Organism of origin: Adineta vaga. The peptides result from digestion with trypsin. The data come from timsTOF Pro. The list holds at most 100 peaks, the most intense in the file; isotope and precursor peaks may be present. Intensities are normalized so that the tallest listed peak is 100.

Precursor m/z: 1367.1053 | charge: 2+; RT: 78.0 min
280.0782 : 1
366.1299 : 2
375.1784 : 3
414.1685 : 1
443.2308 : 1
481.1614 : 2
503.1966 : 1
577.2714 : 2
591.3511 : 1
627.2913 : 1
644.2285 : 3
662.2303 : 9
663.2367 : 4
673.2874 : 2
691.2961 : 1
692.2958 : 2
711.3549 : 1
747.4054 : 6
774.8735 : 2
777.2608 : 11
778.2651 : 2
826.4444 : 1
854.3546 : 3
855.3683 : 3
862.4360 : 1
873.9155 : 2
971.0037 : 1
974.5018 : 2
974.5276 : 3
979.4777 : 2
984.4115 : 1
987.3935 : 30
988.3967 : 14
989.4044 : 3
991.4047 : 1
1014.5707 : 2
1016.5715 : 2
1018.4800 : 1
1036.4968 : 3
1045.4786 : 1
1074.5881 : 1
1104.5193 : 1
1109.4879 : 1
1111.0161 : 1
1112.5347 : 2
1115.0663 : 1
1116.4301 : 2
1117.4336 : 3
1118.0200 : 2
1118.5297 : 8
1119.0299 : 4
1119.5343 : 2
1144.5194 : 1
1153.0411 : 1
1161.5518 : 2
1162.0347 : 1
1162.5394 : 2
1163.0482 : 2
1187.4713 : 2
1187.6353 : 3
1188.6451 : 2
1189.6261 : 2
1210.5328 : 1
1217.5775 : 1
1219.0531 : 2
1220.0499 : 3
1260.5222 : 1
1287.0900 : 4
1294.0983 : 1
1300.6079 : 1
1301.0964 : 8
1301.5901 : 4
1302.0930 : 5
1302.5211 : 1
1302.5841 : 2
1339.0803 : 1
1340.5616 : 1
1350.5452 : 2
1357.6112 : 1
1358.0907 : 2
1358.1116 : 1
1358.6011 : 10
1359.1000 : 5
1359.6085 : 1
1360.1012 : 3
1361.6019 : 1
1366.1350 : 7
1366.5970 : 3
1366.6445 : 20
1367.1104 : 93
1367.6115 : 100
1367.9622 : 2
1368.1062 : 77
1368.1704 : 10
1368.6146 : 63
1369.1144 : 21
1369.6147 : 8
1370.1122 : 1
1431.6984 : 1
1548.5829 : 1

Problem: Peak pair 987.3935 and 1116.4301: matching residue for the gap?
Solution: Difference 129.0366, in line with glutamate (E) (residue mass 129.0426).

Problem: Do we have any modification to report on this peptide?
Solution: The answer is no.

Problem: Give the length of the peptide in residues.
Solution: Peptide length = 23 residues.

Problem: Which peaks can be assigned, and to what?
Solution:
662.2303 y5
777.2608 y6 +D
987.3935 y8 +PI
1116.4301 y9 +E
1187.4713 y10 +A
1302.5211 y11 +D
747.4054 b6
974.5276 b8 +NL
1187.6353 b10 +NV
1431.6984 b12 +DE
873.9155 b15^2 +DAE
1036.4968 b18^2 +PID
1118.0200 b19^2 +Y
1161.5518 b20^2 +S
1219.0531 b21^2 +D
1300.6079 b22^2 +Y
481.1614 y4-H2O
644.2285 y5-H2O
1153.0411 b20-NH3^2
1210.5328 b21-NH3^2
1358.0907 precursor-H2O^2
1358.6011 precursor-NH3^2
1367.1104 precursor^2
366.1299 internal-DYS
691.2961 internal-PIDYSD
663.2367 y5 iso1
778.2651 y6 iso1
988.3967 y8 iso1
989.4044 y8 iso2
1117.4336 y9 iso1
1188.6451 b10 iso1
1359.1000 precursor-NH3^2 iso1
1359.6085 precursor-NH3^2 iso2
1360.1012 precursor-NH3^2 iso3
1367.6115 precursor^2 iso1
1368.1062 precursor^2 iso2
1368.6146 precursor^2 iso3

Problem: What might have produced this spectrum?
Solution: YKVDLQNLNVDEDAEPIDYSDYD
Certainty: 0.99

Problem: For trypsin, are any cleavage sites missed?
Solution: No cut occurred after K2, so the count is 1.

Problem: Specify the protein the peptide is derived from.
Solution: Eukaryotic peptide chain release factor subunit 1 (EDS130_LOCUS3269, A0A813QQ28, Adineta ricciae), residues 440 to 462 (not unique: other genes encoding it, 1).

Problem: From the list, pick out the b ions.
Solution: b6, b8, b10, b12, b15, b18, b19, b20, b21 and b22.

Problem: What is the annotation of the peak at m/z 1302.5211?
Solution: The m/z 1302.5211 peak is y11, meaning the last 11 residues (DAEPIDYSDYD), charge 1+.